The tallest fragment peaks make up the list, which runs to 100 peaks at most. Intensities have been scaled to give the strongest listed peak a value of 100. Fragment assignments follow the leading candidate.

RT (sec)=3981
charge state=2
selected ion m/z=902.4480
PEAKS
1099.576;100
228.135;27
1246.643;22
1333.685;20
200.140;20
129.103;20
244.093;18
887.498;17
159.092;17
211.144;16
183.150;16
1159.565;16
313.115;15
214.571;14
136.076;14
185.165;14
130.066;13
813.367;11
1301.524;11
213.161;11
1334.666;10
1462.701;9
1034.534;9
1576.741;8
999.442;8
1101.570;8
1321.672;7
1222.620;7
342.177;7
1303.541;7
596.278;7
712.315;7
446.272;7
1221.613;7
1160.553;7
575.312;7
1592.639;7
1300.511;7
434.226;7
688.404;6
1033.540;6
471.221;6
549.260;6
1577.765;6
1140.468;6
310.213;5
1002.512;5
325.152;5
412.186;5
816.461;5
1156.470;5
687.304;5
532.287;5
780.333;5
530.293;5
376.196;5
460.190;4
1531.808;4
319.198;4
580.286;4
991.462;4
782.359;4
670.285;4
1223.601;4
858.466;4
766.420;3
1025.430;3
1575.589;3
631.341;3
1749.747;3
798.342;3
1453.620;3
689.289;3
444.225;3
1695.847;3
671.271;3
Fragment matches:
a2	200.14
b2	228.14
b3-NH3	325.15
b3	342.18
internal PDAQ	412.19
y4	446.27
b4	471.22
y5	575.31
b6-H2O	687.30
y6	688.40
y7	816.46
y8	887.50
y9	1002.51
y10	1099.58
y11	1246.64
y12	1333.69
y13	1462.70
y14	1576.74
Potential peptides:
* NLNESFPDAQLETGLR: 99%
Modifications: none
Molecular formula: C77H122N22O28
Explained intensity: 40%
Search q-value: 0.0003
Source protein: Glideosome-associated connector (PF3D7_1361800, A0A5K1K8J3)
Protein positions: 2083-2098
Species: Plasmodium falciparum
Measured neutral mass: 1802.881 Da
Residues whose order the peaks leave open: N1-L2, T13-R16

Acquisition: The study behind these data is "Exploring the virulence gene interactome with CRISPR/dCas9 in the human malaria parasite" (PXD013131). The analysed material came from Plasmodium falciparum 3D7. Cleaved with trypsin. Spectra were acquired by HCD fragmentation; the instrument was Q Exactive HF-X.